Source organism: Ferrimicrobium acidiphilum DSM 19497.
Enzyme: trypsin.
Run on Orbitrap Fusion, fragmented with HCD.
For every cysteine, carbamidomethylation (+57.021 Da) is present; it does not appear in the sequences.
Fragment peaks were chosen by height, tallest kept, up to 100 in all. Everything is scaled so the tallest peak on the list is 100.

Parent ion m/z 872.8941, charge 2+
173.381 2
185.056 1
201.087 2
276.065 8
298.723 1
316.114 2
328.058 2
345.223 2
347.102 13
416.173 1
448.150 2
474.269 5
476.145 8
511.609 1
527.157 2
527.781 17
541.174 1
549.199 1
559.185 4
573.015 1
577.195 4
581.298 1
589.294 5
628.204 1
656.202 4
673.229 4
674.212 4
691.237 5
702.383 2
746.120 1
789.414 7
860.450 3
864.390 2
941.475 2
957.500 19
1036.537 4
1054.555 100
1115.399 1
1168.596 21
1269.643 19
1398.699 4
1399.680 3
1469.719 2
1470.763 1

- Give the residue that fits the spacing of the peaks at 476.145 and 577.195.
  The residue mass of threonine (T) is 101.048, which matches the gap of 101.050.

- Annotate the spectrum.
  y3 at 345.22, y4 at 474.27, y5 at 589.29, y6 at 702.38, y7 at 789.41, y8 at 860.45, y9 at 957.50, y10 at 1054.56, y10++ at 527.78, y11 at 1168.60, y12 at 1269.64, y13 at 1398.70, y14 at 1469.72, b2 at 276.07, b3 at 347.10, b4 at 476.15, b5 at 577.20, b6 at 691.24, y10-H2O at 1036.54, b5-H2O at 559.19, b6-H2O at 673.23, b6-NH3 at 674.21, a4 at 448.15, a5 at 549.20, precursor-NH3++ at 864.39, int. AE at 201.09, int. DAE at 316.11, int. PPASID at 581.30

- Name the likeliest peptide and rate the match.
  1. CDAETNPPASIDEGRL - 99%

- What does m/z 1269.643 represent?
  m/z 1269.643 is assigned as y12, that is, the last 12 residues (TNPPASIDEGRL), charge 1+.